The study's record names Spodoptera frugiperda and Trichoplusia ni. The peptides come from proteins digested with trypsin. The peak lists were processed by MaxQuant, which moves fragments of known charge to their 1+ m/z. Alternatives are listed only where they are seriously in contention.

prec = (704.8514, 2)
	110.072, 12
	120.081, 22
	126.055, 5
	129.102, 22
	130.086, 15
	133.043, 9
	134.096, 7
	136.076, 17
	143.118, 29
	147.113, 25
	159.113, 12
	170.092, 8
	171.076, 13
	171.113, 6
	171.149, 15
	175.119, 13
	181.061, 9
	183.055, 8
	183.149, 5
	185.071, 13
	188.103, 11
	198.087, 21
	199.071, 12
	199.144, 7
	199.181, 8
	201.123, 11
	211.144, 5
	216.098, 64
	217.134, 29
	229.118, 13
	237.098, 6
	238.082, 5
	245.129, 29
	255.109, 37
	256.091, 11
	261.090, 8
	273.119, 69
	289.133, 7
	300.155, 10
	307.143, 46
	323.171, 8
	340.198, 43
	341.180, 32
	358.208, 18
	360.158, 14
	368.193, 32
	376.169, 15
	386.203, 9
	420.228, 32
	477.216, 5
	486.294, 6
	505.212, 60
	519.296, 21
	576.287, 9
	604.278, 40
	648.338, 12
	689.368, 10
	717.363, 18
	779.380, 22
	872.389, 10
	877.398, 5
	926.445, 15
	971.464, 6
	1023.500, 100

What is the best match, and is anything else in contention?
1) QSGIPFMEVLC[Carbamidomethyl]K (0.99)

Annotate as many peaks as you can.
1023.500 -> y8 | 273.119 -> b3 | 216.098 -> b2 | 505.212 -> int(PFME) | 307.143 -> y2 | 604.278 -> int(PFMEV) | 255.109 -> b3-H2O | 420.228 -> y3 | 368.193 -> b4-H2O | 143.118 -> int(GI-CO) | 245.129 -> int(PF) | 217.134 -> int(PF-CO) | 147.113 -> y1 | 120.081 -> imm(F) | 779.380 -> y6 | 129.102 -> y1-H2O | 198.087 -> b2-H2O | 519.296 -> y4 | 358.208 -> a4 | 717.363 -> int(PFMEVL) | 926.445 -> y7 | 130.086 -> y1-NH3 | 376.169 -> int(PFM) | 360.158 -> int(MEV) | 229.118 -> int(EV) | 648.338 -> y5 | 199.071 -> b2-NH3 | 201.123 -> int(EV-CO) | 188.103 -> a2 | 256.091 -> b3-NH3 | 872.389 -> b8-H2O | 133.043 -> imm(C(cam)) | 386.203 -> b4 | 261.090 -> int(ME) | 289.133 -> y2-H2O | 171.113 -> int(GI) | 971.464 -> b9-H2O | 183.149 -> int(IP-CO) | 211.144 -> int(IP)

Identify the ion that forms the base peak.
The peak at m/z 1023.500 belongs to y8, i.e. the last 8 residues (PFMEVLCK), charge 1+.

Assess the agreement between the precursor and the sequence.
-0.6 ppm, based on a calculated m/z of 704.8518.